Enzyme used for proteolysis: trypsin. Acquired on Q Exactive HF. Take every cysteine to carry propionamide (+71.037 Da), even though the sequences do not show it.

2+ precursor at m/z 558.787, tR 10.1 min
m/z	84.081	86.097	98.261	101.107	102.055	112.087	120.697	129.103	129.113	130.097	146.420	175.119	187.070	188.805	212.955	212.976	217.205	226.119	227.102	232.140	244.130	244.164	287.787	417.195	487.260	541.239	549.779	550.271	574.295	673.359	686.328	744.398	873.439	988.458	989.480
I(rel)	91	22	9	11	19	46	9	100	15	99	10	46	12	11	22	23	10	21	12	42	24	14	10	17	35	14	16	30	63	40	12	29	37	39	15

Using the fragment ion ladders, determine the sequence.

Precursor (2+) at m/z 558.787: neutral mass 1115.559 Da.

We read the y series from the C-terminus, starting from water plus a proton (19.018):
y1 175.119: +156.101 = R
y? 487.260: +312.141 = a gap (residues unknown)
y? 574.295: +87.035 = S
y? 673.359: +99.064 = V
y? 744.398: +71.039 = A
y? 873.439: +129.041 = E
y? 988.458: +115.019 = D
Step from the final y ion to the whole peptide (MH+): 128.11 = K

Result: KDEAVS<gap 312.141>R, incomplete where a mass is shown.

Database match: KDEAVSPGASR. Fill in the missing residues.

PGAS weighs 312.143, for the gap of 312.141.
Its calculated mass is 1115.557 Da, and the precursor gives 1115.559.

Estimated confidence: high, 99%
Peak labels:
84.081,K-NH3 immonium
574.295,y6+
175.119,y1+
112.087,R-NH3 immonium
673.359,y7+
988.458,y10+
873.439,y9+
487.260,y5+
550.271,precursor-NH3++
744.398,y8+
244.130,b2+
226.119,b2-H2O+
102.055,E immonium
549.779,precursor-H2O++
129.113,R immonium
227.102,b2-NH3+
101.107,a1+